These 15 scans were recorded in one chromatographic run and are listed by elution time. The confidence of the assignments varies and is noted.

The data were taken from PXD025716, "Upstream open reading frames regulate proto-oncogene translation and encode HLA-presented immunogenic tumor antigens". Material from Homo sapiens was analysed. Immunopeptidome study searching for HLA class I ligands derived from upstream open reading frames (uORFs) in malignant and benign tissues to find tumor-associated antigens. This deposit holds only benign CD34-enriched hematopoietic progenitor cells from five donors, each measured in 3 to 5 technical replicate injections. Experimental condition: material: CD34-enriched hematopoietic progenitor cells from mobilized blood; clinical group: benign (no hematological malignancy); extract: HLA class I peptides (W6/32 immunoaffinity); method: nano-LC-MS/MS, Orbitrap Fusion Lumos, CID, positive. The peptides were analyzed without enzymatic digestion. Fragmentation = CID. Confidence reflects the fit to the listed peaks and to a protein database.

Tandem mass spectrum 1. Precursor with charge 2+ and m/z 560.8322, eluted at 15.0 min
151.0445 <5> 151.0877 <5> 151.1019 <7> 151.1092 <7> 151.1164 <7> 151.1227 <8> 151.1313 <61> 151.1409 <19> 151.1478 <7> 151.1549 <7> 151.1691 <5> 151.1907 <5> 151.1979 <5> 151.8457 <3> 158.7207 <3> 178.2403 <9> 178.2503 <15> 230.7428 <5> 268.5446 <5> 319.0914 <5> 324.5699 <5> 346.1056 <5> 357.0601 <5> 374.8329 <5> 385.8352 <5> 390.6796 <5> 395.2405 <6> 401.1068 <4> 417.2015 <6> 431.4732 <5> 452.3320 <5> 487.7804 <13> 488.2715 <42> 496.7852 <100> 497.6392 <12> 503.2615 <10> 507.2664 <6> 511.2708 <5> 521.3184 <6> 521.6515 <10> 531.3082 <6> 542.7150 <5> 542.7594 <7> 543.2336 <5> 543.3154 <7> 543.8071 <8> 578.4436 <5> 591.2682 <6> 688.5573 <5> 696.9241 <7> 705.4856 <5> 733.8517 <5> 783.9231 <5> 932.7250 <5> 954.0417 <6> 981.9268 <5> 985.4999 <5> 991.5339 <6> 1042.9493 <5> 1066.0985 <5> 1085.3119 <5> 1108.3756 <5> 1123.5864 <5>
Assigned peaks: no assignments
Putative peptide: unknown
Neutral mass: 1119.650 Da

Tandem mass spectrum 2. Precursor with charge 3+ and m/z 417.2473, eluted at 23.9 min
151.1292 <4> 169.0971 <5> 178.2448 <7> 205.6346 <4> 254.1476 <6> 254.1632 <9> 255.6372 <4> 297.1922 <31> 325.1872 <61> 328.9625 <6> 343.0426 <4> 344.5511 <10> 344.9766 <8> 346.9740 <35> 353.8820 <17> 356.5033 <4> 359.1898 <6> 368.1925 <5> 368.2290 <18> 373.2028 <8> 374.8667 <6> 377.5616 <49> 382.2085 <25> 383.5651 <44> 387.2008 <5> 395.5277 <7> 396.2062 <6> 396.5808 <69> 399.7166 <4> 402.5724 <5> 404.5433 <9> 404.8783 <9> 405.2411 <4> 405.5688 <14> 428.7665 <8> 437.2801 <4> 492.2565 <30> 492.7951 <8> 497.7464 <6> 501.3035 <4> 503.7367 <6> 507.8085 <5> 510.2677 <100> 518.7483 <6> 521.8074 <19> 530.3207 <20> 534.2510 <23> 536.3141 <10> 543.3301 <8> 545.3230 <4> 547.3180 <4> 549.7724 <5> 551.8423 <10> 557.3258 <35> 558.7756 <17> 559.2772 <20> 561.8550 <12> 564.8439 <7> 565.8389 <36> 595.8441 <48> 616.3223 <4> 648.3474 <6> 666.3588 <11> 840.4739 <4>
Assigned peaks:
b3++: 205.6346
b2: 254.1632
b7-NH3++: 428.7665
b7++: 437.2801
b8-NH3++: 521.8074
b8++: 530.3207
y9++: 547.3180
b9-NH3++: 557.3258
b9++: 565.8389
y7: 840.4739
Putative peptide: RPRPRPLWAT, strong, 90%
Chemical formula: C57H92N20O12; Precursor mass error: -0.2 ppm; Neutral mass: 1248.720 Da

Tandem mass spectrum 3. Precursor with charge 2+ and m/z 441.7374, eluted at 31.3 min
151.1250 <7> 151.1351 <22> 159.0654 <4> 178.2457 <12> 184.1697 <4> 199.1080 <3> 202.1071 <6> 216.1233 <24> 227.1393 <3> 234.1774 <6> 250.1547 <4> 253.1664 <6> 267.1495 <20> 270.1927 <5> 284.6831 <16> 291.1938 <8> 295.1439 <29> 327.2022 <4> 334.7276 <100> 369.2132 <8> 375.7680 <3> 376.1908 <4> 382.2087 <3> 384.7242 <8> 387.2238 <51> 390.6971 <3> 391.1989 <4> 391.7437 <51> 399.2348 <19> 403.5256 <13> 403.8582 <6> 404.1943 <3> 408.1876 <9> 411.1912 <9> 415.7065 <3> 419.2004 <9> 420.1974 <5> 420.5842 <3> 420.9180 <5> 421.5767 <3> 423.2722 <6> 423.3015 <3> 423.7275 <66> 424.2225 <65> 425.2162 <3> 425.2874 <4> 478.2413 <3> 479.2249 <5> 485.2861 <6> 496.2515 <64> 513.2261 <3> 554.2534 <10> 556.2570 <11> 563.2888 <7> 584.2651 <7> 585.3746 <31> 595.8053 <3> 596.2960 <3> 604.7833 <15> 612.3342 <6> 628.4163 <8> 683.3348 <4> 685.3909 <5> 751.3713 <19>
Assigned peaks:
y4-H2O: 369.2132
y4: 387.2238
b4-NH3: 408.1876
b4: 425.2162
b5-H2O: 478.2413
b5-NH3: 479.2249
b5: 496.2515
b8: 751.3713
Putative peptide: QPAQAPGTL, moderate, 80% / other, very weak, 20%
Neutral mass: 881.460 Da

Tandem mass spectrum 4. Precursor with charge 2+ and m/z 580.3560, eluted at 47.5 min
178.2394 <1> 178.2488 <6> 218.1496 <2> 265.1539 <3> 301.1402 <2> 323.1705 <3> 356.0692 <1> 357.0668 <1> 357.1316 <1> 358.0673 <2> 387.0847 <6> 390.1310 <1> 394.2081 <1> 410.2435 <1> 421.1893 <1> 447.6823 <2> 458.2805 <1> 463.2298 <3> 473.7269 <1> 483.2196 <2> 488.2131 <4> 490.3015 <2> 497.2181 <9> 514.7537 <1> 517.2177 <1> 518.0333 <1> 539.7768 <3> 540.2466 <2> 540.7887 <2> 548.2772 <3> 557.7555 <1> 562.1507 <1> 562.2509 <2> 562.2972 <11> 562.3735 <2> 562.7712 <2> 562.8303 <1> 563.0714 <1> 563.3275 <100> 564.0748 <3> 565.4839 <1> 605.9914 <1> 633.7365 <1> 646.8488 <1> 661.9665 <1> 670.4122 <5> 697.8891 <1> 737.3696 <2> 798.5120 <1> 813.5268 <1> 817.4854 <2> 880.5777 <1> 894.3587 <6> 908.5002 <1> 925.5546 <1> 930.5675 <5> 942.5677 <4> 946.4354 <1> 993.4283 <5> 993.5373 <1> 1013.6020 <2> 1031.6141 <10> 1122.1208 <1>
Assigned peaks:
y2: 218.1496
b4: 490.3015
y6: 670.4122
b7: 813.5268
y7: 817.4854
y8: 930.5675
b8: 942.5677
b9: 1013.6020
y9: 1031.6141
Putative peptide: KTLFPLIEAK, strong, 90%
Chemical formula: C56H94N12O14; Precursor mass error: -3.3 ppm; Neutral mass: 1158.697 Da

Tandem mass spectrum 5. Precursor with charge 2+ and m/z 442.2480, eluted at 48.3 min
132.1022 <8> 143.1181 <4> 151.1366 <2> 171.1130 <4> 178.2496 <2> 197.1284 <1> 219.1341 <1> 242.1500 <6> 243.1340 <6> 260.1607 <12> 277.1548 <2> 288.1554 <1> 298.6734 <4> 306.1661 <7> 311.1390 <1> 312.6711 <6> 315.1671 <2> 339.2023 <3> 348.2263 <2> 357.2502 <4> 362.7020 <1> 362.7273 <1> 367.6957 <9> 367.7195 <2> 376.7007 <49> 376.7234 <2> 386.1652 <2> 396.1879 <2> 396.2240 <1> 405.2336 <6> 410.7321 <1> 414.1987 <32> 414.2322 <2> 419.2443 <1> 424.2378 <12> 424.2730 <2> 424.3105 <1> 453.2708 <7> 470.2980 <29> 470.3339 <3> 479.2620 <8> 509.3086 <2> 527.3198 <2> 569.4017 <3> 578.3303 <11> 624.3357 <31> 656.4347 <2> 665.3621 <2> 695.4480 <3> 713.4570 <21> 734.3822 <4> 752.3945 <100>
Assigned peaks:
y1: 132.1022
a2: 143.1181
b2: 171.1130
y2-H2O: 242.1500
y2-NH3: 243.1340
y2: 260.1607
PIQ internal: 339.2023
b4-H2O: 396.1879
b4: 414.1987
y4-NH3: 453.2708
y4: 470.2980
b6: 624.3357
b7-H2O: 734.3822
b7: 752.3945
Putative peptide: GLENPIQI, weak, 50% / SPTQPIQL, very weak, 25% / other, very weak, 25%
The fragments do not clearly separate these candidates.
Neutral mass: 882.481 Da

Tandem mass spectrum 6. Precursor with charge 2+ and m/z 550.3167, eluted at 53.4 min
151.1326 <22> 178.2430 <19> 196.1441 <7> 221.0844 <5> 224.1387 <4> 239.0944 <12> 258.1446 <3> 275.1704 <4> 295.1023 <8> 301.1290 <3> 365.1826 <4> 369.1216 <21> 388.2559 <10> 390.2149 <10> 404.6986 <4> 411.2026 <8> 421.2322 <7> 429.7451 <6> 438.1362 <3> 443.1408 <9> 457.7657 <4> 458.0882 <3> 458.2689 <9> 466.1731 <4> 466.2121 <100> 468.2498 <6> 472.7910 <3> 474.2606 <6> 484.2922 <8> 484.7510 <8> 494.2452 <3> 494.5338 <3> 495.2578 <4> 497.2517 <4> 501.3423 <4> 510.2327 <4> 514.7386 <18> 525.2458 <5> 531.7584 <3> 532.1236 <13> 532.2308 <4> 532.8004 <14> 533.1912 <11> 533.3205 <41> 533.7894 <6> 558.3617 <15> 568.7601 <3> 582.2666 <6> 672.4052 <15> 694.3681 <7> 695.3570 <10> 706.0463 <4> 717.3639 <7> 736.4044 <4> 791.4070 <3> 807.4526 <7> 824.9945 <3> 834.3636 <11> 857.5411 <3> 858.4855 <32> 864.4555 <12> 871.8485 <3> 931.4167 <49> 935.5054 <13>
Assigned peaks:
b2-H2O: 224.1387
y2-NH3: 258.1446
y2: 275.1704
y3: 388.2559
b3-NH3: 411.2026
y7-NH3++: 421.2322
y7++: 429.7451
y4: 501.3423
b4-NH3: 525.2458
y5: 558.3617
b5-NH3: 582.2666
y6: 672.4052
b6-H2O: 694.3681
b6-NH3: 695.3570
b7-H2O: 807.4526
y7: 858.4855
b8-H2O: 935.5054
Putative peptide: QLWNGLLQK, very strong, 99%
Chemical formula: C51H82N14O13; Precursor mass error: +0.2 ppm; Neutral mass: 1098.619 Da

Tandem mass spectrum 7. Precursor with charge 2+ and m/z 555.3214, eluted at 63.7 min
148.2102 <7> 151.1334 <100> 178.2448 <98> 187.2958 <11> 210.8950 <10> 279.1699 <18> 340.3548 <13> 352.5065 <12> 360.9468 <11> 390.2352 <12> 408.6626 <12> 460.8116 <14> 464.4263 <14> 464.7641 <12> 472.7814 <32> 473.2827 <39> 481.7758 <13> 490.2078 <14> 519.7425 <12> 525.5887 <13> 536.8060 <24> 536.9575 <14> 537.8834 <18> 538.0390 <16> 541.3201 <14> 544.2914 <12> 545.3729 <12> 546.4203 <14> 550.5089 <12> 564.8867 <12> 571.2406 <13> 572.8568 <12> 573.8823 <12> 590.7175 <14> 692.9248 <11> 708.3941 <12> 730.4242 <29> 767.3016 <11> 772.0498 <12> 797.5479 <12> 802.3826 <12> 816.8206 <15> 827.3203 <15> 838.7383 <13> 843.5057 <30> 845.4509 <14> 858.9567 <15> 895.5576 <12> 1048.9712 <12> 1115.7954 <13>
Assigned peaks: no assignments
Putative peptide: unidentified
Neutral mass: 1108.628 Da

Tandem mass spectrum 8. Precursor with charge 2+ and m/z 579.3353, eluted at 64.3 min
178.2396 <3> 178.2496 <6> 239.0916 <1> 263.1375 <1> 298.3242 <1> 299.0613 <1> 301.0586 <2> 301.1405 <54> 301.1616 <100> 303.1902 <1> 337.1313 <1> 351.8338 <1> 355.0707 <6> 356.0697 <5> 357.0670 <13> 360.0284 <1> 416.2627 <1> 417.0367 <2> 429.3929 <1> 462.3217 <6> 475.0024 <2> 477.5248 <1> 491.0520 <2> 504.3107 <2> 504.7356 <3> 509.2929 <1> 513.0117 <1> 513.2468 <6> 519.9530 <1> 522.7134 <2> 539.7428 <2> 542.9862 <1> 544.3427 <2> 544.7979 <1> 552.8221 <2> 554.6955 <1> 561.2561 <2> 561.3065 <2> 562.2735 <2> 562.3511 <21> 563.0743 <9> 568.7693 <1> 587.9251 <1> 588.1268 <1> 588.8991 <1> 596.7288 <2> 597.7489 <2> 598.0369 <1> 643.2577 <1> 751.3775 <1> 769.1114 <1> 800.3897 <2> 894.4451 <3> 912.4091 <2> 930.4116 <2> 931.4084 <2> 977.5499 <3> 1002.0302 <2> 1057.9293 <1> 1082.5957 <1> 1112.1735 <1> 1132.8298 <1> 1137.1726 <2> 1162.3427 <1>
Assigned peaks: no assignments
Putative peptide: unknown
Neutral mass: 1156.656 Da

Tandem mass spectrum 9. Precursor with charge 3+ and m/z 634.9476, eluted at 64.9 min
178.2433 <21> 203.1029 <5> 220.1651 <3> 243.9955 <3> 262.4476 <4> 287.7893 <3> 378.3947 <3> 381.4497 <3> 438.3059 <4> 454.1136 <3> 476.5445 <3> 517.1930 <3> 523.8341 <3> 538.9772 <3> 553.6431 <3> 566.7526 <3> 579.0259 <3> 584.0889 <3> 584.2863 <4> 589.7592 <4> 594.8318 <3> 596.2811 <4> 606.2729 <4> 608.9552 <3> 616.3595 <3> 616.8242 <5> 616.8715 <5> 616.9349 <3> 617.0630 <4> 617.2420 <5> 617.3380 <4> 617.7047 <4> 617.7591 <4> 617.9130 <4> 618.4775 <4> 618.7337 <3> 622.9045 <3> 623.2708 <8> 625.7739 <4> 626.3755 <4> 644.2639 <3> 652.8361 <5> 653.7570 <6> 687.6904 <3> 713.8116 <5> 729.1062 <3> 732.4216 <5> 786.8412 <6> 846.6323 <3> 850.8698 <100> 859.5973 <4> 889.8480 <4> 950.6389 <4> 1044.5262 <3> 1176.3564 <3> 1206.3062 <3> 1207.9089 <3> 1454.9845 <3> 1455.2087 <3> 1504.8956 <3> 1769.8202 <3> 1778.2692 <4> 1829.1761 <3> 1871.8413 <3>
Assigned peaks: no assignments
Putative peptide: unidentified
Neutral mass: 1901.821 Da

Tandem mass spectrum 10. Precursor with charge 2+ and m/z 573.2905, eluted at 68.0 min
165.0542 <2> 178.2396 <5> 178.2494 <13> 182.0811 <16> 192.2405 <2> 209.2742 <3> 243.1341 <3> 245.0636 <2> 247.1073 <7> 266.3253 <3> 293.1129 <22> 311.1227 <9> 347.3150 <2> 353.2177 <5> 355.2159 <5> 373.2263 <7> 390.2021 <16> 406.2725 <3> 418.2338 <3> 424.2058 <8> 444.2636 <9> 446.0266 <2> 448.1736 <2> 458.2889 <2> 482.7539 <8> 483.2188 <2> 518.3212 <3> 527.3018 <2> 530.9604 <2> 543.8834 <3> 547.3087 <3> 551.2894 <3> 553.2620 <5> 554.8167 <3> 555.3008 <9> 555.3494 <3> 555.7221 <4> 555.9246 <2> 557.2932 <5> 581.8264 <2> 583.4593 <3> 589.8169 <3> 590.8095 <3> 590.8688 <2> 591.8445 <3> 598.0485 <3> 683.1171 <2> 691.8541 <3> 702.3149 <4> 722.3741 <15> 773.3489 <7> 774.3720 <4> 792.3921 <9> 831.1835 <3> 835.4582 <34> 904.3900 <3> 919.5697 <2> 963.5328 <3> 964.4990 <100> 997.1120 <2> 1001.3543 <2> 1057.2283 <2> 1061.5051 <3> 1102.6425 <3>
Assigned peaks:
y1: 182.0811
LE internal: 243.1341
y2-H2O: 293.1129
y2: 311.1227
b3-H2O: 355.2159
b3: 373.2263
FLE internal: 390.2021
b7++: 418.2338
y3: 424.2058
b4: 444.2636
b8++: 482.7539
y4-H2O: 553.2620
b5-H2O: 557.2932
y5: 702.3149
b6: 722.3741
y6: 773.3489
b7: 835.4582
y7: 904.3900
b8: 964.4990
Putative peptide: KLMAMFLEY, very strong, 99%
Chemical formula: C54H84N10O13S2; Precursor mass error: +0.3 ppm; Neutral mass: 1144.566 Da

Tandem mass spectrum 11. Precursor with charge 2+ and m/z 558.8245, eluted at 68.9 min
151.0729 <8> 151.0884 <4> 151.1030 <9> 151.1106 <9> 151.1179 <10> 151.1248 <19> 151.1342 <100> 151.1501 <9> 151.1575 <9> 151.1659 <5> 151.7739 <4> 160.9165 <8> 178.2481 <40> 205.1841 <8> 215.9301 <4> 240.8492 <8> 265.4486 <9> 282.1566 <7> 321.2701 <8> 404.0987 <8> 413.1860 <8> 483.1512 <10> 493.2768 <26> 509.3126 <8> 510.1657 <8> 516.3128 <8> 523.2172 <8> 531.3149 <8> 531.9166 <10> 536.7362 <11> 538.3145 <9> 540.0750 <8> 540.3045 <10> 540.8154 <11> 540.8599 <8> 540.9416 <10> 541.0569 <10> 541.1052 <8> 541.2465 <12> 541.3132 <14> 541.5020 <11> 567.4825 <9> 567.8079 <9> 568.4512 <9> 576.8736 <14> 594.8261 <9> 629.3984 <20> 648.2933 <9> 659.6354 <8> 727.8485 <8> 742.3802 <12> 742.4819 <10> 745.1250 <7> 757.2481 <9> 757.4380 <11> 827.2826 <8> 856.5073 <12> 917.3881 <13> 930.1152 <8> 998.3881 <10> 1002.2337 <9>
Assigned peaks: no assignments
Putative peptide: unknown
Neutral mass: 1115.634 Da

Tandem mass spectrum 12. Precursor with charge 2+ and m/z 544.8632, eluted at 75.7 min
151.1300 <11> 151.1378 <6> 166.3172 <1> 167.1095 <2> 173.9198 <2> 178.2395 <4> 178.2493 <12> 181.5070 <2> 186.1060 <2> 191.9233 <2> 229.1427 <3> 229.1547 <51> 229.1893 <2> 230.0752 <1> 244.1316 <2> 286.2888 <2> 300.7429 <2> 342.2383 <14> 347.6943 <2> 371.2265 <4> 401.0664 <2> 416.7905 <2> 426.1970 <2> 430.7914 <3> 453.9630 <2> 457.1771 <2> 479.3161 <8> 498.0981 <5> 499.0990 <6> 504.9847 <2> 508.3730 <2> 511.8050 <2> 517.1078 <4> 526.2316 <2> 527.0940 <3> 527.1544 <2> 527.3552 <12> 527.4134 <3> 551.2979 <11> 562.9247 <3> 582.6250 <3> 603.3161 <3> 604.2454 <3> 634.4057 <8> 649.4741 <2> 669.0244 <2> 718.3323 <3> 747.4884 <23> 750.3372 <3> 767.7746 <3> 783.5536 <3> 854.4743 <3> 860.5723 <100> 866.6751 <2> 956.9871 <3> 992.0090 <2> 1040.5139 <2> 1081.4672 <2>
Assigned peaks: no assignments
Putative peptide: unassigned
Neutral mass: 1087.712 Da

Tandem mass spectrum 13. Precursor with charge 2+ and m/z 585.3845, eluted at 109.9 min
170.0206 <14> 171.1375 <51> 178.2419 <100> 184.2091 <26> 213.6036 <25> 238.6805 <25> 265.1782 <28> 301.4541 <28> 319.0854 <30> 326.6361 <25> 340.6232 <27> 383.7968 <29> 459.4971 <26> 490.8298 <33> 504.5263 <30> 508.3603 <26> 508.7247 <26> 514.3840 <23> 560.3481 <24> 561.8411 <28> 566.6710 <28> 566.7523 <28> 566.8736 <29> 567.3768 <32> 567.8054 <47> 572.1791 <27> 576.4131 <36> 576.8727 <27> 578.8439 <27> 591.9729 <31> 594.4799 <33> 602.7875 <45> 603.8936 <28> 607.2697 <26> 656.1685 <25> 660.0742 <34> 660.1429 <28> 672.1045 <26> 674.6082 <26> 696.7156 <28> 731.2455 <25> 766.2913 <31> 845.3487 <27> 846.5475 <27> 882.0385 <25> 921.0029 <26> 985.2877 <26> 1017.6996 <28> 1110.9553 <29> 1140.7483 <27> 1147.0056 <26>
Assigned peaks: no assignments
Putative peptide: none found
Neutral mass: 1168.754 Da

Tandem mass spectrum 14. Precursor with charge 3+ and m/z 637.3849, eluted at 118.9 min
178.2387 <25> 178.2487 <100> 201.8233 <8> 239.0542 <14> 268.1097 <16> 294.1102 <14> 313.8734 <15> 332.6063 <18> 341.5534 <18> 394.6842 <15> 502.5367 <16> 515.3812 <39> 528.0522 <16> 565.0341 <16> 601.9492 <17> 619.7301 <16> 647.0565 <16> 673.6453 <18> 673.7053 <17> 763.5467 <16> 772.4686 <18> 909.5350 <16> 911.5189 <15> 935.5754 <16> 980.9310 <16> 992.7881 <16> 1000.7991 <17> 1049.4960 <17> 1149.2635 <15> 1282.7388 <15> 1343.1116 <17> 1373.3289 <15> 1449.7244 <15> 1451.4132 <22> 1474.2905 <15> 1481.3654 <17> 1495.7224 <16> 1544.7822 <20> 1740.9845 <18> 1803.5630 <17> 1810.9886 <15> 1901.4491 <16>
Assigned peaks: no assignments
Putative peptide: not identified
Neutral mass: 1909.133 Da

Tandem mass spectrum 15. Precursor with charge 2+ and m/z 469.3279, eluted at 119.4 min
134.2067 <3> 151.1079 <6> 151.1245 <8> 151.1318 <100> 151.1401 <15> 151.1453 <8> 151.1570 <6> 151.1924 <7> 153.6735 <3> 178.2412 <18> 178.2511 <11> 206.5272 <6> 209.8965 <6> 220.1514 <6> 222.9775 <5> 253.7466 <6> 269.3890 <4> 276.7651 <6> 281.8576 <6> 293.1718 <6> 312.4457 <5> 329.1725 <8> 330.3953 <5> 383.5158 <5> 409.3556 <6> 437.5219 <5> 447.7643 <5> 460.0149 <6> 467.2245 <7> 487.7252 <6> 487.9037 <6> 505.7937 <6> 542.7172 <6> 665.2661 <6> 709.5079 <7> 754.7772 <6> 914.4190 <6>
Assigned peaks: no assignments
Putative peptide: no confident match
Neutral mass: 936.641 Da